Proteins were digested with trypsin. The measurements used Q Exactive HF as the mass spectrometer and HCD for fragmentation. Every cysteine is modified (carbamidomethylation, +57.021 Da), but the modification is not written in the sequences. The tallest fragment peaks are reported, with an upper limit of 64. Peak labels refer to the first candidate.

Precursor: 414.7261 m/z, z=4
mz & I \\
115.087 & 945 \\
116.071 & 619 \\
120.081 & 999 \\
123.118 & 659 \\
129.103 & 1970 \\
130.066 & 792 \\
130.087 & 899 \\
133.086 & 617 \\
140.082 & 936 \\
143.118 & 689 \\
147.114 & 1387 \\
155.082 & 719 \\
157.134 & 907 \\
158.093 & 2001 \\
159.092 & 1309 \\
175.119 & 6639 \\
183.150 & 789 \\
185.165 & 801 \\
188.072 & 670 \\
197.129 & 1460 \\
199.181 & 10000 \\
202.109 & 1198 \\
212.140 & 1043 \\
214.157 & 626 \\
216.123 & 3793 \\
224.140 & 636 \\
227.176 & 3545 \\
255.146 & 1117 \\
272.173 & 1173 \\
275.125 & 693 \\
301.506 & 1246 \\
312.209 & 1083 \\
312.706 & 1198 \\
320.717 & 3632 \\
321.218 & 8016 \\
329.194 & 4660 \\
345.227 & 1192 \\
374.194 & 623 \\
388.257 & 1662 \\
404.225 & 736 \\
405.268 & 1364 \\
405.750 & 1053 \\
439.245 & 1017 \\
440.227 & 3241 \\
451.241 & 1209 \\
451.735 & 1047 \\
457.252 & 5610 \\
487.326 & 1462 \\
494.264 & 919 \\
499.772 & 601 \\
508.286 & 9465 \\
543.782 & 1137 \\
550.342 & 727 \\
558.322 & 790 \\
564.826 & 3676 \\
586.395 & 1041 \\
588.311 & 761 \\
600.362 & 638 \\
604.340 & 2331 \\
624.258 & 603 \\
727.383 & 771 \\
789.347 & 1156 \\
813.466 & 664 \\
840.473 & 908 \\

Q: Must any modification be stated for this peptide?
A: No.

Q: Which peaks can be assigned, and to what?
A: y1+ +R (175.119); y2+ +P (272.173); y3+ +G (329.194); y4+ +Q (457.252); b2+ +LL (227.176); b5+ +VHH (600.362); b7++ +WD (451.241); b9++ +NA (543.782); y1-NH3+ (158.093); y2-NH3+ (255.146); y4-H2O+ (439.245); y4-NH3+ (440.227); a2+ (199.181); int. VHH (374.194); imm. W (159.092)

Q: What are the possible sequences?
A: LLVHHWDNALQGPR
Match confidence: 99%

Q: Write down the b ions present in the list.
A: b2, b5, b7 and b9.